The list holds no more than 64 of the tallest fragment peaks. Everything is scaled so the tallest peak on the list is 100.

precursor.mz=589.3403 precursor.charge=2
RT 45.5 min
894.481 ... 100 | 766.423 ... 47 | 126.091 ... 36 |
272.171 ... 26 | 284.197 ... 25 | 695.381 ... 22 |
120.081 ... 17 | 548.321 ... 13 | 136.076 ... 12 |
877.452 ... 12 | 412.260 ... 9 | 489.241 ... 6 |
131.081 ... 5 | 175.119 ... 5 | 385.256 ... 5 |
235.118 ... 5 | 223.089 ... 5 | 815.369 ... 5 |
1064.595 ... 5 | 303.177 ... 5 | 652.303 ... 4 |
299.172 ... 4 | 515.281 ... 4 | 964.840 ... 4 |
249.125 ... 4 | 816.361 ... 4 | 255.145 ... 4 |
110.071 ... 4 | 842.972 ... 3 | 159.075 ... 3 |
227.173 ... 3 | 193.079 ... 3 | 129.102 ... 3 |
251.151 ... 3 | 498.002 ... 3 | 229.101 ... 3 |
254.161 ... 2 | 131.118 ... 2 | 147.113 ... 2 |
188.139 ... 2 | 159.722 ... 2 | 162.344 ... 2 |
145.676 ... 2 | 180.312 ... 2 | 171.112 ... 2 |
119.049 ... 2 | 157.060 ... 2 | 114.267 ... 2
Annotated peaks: 175.119: y1 +R, 272.171: y2 +P, 385.256: y3 +I, 548.321: y4 +Y, 695.381: y5 +F, 766.423: y6 +A, 894.481: y7 +Q, 284.197: b2 +[Acetyl]-LK, 412.260: b3 +Q, 254.161: y2-H2O, 255.145: y2-NH3, 877.452: y7-NH3, 120.081: Imm-F, 136.076: Imm-Y
Candidates, best first:
1) [Acetyl]-LKQAFYIPR (probable)
2) LK[Acetyl]QAFYIPR (unlikely)
Modified residues: acetylation on the N-terminus
Elemental formula: C57H88N14O13
Calculated monoisotopic mass: 1176.6655 Da
Precursor mass error: +0.4 ppm
Backbone bonds with an ion: 7 of 8
Order taken from the database: L1-K2

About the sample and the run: The sample originates from Homo sapiens. Protein cleavage by trypsin. The experiment used HCD for fragmentation.